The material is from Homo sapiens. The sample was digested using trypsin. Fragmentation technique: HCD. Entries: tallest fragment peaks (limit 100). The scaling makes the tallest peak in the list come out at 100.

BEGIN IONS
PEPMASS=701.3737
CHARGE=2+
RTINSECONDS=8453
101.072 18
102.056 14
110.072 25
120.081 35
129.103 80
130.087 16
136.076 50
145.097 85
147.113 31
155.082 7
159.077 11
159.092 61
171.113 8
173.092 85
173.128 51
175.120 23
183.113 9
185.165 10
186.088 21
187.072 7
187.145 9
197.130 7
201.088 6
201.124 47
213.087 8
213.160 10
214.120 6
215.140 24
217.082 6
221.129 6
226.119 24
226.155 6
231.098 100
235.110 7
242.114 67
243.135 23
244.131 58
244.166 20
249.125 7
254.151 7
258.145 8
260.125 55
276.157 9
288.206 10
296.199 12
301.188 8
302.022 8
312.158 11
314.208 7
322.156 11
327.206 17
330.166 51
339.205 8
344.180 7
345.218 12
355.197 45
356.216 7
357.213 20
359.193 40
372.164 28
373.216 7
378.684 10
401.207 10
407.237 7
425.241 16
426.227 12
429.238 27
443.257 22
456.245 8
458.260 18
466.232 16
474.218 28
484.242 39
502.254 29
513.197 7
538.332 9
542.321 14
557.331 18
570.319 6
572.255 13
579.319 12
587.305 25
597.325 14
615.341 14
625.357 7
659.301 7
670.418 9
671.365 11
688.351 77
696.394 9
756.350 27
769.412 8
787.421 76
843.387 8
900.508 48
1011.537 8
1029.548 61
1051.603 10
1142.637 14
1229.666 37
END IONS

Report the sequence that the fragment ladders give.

The 2+ precursor at m/z 701.3737 corresponds to a neutral mass of 1400.733 Da.

y ions read from the C-terminal end; the starting point is water plus a proton (19.018):
y2 231.098: +212.080 = possibly D + P
y3 359.193: +128.095 = K
y4 474.218: +115.025 = D
y5 587.305: +113.087 = L/I
y6 688.351: +101.046 = T
y7 787.421: +99.070 = V
y8 900.508: +113.087 = L/I
y9 1029.548: +129.040 = E
y10 1142.637: +113.089 = L/I
y11 1229.666: +87.029 = S
Whole peptide (MH+) minus the last y ion: 172.07 = possibly A + T

b ladder as read from the N-terminus, with a proton (1.007) as the base:
b2 173.092: +172.085 = possibly A + T
b3 260.125: +87.033 = S
b5 502.254: +242.129 = possibly E + L/I, or K + N
b6 615.341: +113.087 = L/I

Putting the steps together: {172.085}SLELVTLDK{212.080}. This is not a full sequence. Any L could be I.

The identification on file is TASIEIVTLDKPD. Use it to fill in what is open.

172.085: TA, 172.085 by calculation
212.080: PD, 212.080 by calculation
Total: 1400.740 Da calculated, 1400.733 Da from the precursor.

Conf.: fairly confident, 90%
Interpreted peaks: 231.098 is y2 | 145.097 is a2 | 173.092 is b2 | 688.351 is y6 | 787.421 is y7 | 242.114 is b3-H2O | 1029.548 is y9 | 244.131 is int. DK | 260.125 is b3 | 330.166 is int. SIE | 173.128 is int. SI-CO | 900.508 is y8 | 201.124 is int. SI | 355.197 is b4-H2O | 359.193 is y3 | 484.242 is b5-H2O | 1229.666 is y11 | 502.254 is b5 | 474.218 is y4 | 429.238 is int. VTLD | 587.305 is y5 | 215.140 is int. TL | 243.135 is int. IE | 357.213 is int. LDK | 458.260 is int. TLDK | 615.341 is b6 | 597.325 is b6-H2O | 102.056 is immonium E | 1142.637 is y10 | 296.199 is int. IVT-H2O | 312.158 is int. SIE-H2O | 159.077 is int. AS | 213.160 is int. IV | 185.165 is int. IV-CO | 401.207 is int. ASIE | 183.113 is int. SI-H2O | 696.394 is b7-H2O | 187.145 is int. TL-CO | 1011.537 is y9-H2O | 769.412 is y7-H2O | 213.087 is y2-H2O | 356.216 is int. IEI | 197.130 is int. TL-H2O | 155.082 is b2-H2O | 314.208 is int. IVT | 226.155 is int. KP